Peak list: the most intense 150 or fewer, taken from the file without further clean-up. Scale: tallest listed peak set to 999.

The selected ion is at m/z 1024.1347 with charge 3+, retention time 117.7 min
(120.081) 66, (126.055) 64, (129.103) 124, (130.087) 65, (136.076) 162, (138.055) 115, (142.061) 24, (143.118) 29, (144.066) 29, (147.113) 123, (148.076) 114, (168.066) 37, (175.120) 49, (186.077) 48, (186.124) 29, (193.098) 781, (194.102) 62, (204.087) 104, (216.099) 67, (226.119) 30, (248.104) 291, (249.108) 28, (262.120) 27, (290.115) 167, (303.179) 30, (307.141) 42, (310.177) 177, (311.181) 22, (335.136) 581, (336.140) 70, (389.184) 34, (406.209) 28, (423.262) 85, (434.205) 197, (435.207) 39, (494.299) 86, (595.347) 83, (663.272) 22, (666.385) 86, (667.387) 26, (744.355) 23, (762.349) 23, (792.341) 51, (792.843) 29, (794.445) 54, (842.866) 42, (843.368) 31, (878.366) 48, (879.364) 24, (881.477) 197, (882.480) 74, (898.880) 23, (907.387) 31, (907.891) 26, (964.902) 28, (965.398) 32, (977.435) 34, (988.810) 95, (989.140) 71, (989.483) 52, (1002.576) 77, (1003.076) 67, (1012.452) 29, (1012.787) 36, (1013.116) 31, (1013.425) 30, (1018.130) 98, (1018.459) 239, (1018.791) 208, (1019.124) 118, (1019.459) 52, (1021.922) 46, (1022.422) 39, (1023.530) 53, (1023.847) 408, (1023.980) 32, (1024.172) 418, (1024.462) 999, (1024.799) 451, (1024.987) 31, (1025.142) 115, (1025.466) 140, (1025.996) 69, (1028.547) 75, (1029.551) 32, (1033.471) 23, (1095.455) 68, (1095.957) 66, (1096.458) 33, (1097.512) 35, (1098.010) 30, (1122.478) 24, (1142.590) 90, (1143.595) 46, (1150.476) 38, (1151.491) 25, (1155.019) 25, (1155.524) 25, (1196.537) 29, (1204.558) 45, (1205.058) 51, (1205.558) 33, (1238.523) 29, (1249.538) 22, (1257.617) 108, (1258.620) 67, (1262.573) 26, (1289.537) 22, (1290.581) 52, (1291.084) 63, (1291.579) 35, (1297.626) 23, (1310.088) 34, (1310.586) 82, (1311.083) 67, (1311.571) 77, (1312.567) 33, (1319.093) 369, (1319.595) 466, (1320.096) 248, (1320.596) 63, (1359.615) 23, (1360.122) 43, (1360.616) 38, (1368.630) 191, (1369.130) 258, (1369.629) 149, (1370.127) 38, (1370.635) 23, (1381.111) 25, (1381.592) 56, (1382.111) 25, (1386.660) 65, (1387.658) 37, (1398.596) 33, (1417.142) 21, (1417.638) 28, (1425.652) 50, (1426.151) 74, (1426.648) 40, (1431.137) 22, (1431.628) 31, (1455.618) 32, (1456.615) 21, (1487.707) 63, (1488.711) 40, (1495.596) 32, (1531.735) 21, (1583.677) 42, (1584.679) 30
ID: (+57.02)-YNVGGDVDRYDSGQTEDNFSQATALYK
Assignment confidence: 65%
Precursor neutral mass: 3069.382 Da
Fragment ions:
147.113  y1
310.177  y2
423.262  y3
494.299  y4
595.347  y5
666.385  y6
794.445  y7
881.477  y8
1028.547  y9
1142.590  y10
1257.617  y11
1386.660  y12
1487.707  y13
744.355  y13^2
1097.512  y19^2
1155.019  y20^2
1204.558  y21^2
1290.581  y23^2
1319.093  y24^2
1368.630  y25^2
1425.652  y26^2
335.136  b2
434.205  b3
663.272  b6
762.349  b7
1033.471  b9
1196.537  b10
1398.596  b12
1455.618  b13
1583.677  b14
792.341  b14^2
842.866  b15^2
907.387  b16^2
964.902  b17^2
1021.922  b18^2
1095.455  b19^2
1238.523  b22^2
1381.111  b25^2
129.103  y1-H2O
130.087  y1-NH3
1310.088  y24-H2O^2
1310.586  y24-NH3^2
1359.615  y25-H2O^2
1360.122  y25-NH3^2
1417.142  y26-NH3^2
193.098  a1
307.141  a2
406.209  a3
1018.130  prec-H2O^3
1018.459  prec-NH3^3
216.099  int. SQ
262.120  int. NF
120.081  imm(F)
136.076  imm(Y)
194.102  a1 iso1
311.181  y2 iso1
336.140  b2 iso1
435.207  b3 iso1
667.387  y6 iso1
792.843  b14^2 iso1
843.368  b15^2 iso1
882.480  y8 iso1
907.891  b16^2 iso1
965.398  b17^2 iso1
1018.791  prec-NH3^3 iso1
1019.124  prec-NH3^3 iso2
1019.459  prec-NH3^3 iso3
1022.422  b18^2 iso1
1029.551  y9 iso1
1095.957  b19^2 iso1
1096.458  b19^2 iso2
1098.010  y19^2 iso1
1143.595  y10 iso1
1155.524  y20^2 iso1
1205.058  y21^2 iso1
1205.558  y21^2 iso2
1258.620  y11 iso1
1291.084  y23^2 iso1
1291.579  y23^2 iso2
1311.083  y24-NH3^2 iso1
1319.595  y24^2 iso1
1320.096  y24^2 iso2
1320.596  y24^2 iso3
1360.616  y25-NH3^2 iso1
1369.130  y25^2 iso1
1369.629  y25^2 iso2
1370.127  y25^2 iso3
1387.658  y12 iso1
1417.638  y26-NH3^2 iso1
1426.151  y26^2 iso1
1426.648  y26^2 iso2
1456.615  b13 iso1
1488.711  y13 iso1
1584.679  b14 iso1

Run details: The sample was prepared from Bombyx mori. Sample conditions: extract: HILIC glycopeptide enrichment, trypsin in-solution digest. Enzymatic digestion was performed using trypsin. How were the spectra acquired? On Q Exactive HF, using HCD.